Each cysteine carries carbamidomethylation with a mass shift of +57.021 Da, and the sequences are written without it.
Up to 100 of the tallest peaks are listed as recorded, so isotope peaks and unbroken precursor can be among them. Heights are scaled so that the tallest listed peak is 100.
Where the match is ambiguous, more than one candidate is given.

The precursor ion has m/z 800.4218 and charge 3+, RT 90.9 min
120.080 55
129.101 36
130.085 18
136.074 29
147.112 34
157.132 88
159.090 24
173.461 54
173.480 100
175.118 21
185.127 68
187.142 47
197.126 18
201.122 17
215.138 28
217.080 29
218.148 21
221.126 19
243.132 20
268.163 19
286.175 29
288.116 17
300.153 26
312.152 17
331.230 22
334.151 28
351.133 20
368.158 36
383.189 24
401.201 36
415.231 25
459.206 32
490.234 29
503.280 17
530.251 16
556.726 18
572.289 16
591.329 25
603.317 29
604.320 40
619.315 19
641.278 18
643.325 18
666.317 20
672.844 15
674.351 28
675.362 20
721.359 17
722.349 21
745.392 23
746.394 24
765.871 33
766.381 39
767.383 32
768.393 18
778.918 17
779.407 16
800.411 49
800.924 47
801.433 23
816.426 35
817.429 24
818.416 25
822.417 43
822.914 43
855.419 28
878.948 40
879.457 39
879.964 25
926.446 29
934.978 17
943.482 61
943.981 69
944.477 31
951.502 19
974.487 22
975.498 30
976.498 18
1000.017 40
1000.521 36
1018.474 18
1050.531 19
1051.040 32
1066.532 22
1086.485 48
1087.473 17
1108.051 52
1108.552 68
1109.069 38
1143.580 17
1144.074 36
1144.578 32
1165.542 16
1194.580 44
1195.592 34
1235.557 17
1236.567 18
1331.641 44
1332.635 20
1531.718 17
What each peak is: 147.112 [y(1) +K], 218.148 [y(2) +A], 331.230 [y(3) +L], 503.280 [y(5) +GD], 604.320 [y(6) +T], 951.502 [y(9) +ALY], 1066.532 [y(10) +D], 1194.580 [y(12) +GA], 1331.641 [y(13) +H], 666.317 [y(13)^2], 765.871 [y(15)^2 +AQ], 822.417 [y(16)^2 +I], 878.948 [y(17)^2 +I], 943.482 [y(18)^2 +E], 1000.017 [y(19)^2 +L], 1050.531 [y(20)^2 +T], 1108.051 [y(21)^2 +D], 1143.580 [y(22)^2 +A], 185.127 [b(2) +LA], 300.153 [b(3) +D], 401.201 [b(4) +T], 643.325 [b(6) +LE], 603.317 [b(11)^2], 129.101 [y(1)-H2O], 130.085 [y(1)-NH3], 201.122 [y(2)-NH3], 721.359 [y(14)-H2O^2], 934.978 [y(18)-NH3^2], 383.189 [b(4)-H2O], 157.132 [a(2)], 800.411 [precursor^3], 288.116 [internal ADT], 459.206 [internal DTLE], 136.074 [immonium Y], 822.914 [y(16)^2 M+1], 879.457 [y(17)^2 M+1], 879.964 [y(17)^2 M+2], 943.981 [y(18)^2 M+1], 944.477 [y(18)^2 M+2], 1000.521 [y(19)^2 M+1], 1051.040 [y(20)^2 M+1], 1108.552 [y(21)^2 M+1], 1144.074 [y(22)^2 M+1], 1144.578 [y(22)^2 M+2], 1195.592 [y(12) M+1], 1332.635 [y(13) M+1]
What it could be:
1) LADTLEIIAQHGADALYTGDLAK	very strong
Formula: C106H171N27O36; Measured neutral mass: 2398.244 Da
Apparently also in the isolation window: KSWESLSEAFSVASAAAALSNNR [z=3] - 175.118 [y(1)], 490.234 [y(4)], 674.351 [y(6)], 745.392 [y(7)], 816.426 [y(8)], 974.487 [y(10)], 1018.474 [b(9)], 1165.542 [b(10)]

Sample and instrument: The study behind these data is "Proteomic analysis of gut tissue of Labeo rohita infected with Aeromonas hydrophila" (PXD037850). Sample species: Labeo rohita. Protease for the digest: trypsin. Note that the data were acquired on Orbitrap Fusion with HCD fragmentation.